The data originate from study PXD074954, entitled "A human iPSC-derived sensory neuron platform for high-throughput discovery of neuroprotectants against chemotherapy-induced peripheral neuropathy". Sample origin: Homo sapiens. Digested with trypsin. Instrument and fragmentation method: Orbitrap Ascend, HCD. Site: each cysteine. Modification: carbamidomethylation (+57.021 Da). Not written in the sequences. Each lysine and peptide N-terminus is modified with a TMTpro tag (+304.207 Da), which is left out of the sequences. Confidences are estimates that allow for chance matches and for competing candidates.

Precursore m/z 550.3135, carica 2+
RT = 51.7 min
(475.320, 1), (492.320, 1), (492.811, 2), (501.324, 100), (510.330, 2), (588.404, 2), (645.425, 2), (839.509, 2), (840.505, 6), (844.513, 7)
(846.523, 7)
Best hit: GILGLS[Phospho]R
ID confidence: 98%
Mods: phosphorylation on S6
Monoisotopic mass: 1098.6123 Da
Precursor error: +0.1 ppm
Cleavages seen: 3 of 6
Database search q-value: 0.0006
Organism: Homo sapiens
Neutral mass: 1098.612 Da
Order not shown by the fragments: G1-I2, L5-R7
Peaks accounted for: 475.320: b_2+; 588.404: b_3+; 645.425: b_4+; 501.324: precursor-H3PO4++